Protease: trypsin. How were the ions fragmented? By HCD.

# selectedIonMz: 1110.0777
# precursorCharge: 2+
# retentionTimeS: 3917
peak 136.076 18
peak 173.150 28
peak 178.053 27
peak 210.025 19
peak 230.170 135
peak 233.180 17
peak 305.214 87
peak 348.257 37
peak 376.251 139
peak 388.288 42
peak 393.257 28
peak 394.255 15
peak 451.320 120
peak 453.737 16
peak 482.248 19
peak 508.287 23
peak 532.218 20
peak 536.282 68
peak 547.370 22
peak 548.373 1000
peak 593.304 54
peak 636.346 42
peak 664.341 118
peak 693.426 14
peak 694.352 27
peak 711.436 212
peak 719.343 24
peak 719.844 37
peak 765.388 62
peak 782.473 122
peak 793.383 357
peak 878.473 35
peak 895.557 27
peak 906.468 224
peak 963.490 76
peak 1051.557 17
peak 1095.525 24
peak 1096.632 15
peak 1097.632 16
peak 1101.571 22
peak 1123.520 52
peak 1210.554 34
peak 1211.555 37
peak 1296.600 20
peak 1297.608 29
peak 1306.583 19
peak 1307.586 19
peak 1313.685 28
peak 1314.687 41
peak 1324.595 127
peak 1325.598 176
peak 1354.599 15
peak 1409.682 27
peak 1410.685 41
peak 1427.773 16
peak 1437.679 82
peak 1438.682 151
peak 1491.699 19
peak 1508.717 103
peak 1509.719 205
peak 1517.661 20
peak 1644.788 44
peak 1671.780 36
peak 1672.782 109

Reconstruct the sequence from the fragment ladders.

The neutral mass is 2218.141 Da for the 2+ precursor at m/z 1110.0777.

With water plus a proton (19.018) as the starting point, the y ladder from the C-terminus reads:
y1 451.320: +432.302 = K(+304.21)
y2 548.373: +97.053 = P
y3 711.436: +163.063 = Y
y4 782.473: +71.037 = A
y5 895.557: +113.084 = L/I
y7 1096.632: +201.075 = a mass that would fit N + S
y9 1313.685: +217.053 = a mass that would fit C(+57.02) + G
MH+ exceeds the last y ion by 905.46, corresponding to a gap, left open

Here is the b series, read from the N-terminus and starting from a proton (1.007):
b1 376.251: +375.244 = A with the terminal +304.21
b2 536.282: +160.031 = C(+57.02)
b3 593.304: +57.022 = G
b4 664.341: +71.037 = A
b5 793.383: +129.042 = E
b6 906.468: +113.085 = L/I
b7 963.490: +57.022 = G
b8 1123.520: +160.030 = C(+57.02)
b9 1210.554: +87.034 = S
b10 1324.595: +114.041 = N
b11 1437.679: +113.084 = L/I
b12 1508.717: +71.038 = A
b13 1671.780: +163.063 = Y
Step from the final b ion to the whole peptide (MH+ - H2O): 529.36 = a mass that would fit K(+304.21) + P

The spectrum is assigned to [+304.2071]-AC[+57.0215]GAEIGC[+57.0215]SNIAYPK[+304.2071], calculated mass 2218.137 Da. These steps cannot tell L from I.

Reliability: 99%
Identified fragments: y1 451.320, y2 548.373, y3 711.436, y4 782.473, y5 895.557, y7 1096.632, y9 1313.685, b1 376.251, b2 536.282, b3 593.304, b4 664.341, b5 793.383, b6 906.468, b7 963.490, b8 1123.520, b9 1210.554, b10 1324.595, b11 1437.679, b12 1508.717, b13 1671.780, y3-H2O 693.426, b10-H2O 1306.583, b12-NH3 1491.699, a1 348.257, a2 508.287, a4 636.346, a5 765.388, a6 878.473, a8 1095.525, a10 1296.600, a11 1409.682, precursor-NH3++ 1101.571, immonium Y 136.076, whole tag 305.214, y7 M+1 1097.632, b9 M+1 1211.555, a10 M+1 1297.608, b10-H2O M+1 1307.586, y9 M+1 1314.687, b10 M+1 1325.598, a11 M+1 1410.685